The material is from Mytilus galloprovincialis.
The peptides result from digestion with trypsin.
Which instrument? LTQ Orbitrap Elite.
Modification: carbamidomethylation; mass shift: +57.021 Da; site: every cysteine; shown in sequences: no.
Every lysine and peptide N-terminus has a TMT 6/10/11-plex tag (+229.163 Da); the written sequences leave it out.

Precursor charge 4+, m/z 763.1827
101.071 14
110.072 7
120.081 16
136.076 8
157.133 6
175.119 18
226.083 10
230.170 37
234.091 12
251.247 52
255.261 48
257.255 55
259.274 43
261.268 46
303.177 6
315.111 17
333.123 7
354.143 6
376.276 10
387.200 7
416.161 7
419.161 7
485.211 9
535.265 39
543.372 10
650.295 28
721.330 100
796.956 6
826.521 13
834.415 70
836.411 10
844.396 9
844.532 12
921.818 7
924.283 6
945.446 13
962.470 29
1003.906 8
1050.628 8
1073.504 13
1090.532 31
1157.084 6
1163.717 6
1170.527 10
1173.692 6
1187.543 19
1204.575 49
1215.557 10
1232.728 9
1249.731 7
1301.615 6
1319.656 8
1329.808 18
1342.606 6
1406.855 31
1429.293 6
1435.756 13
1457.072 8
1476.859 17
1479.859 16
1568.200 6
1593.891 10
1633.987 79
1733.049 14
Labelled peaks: 175.119 is y1 +R, 303.177 is y2 +Q, 535.265 is y4 +MT, 650.295 is y5 +D, 721.330 is y6 +A, 834.415 is y7 +L, 962.470 is y8 +Q, 1090.532 is y9 +Q, 1204.575 is y10 +N, 1406.855 is b6, 1633.987 is b8 +IN, 1733.049 is b9 +V, 387.200 is y3-NH3, 945.446 is y8-NH3, 1073.504 is y9-NH3, 1187.543 is y10-NH3, 1429.293 is b19-H2O^2, 419.161 is int(ADMT), 101.071 is imm. Q, 120.081 is imm. F, 230.170 is intact tag
Peptide: KKAEFDINVLNQQLADMTQR
ID confidence: almost certain
Modified residues: only the fixed ones
Bonds covered: 12 of 19
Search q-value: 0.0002
Source protein: IF rod domain-containing protein (MGAL_10B045472, A0A8B6FYZ0)
Residues: 273-292
Taxon: Mytilus galloprovincialis
Observed mass: 3048.702 Da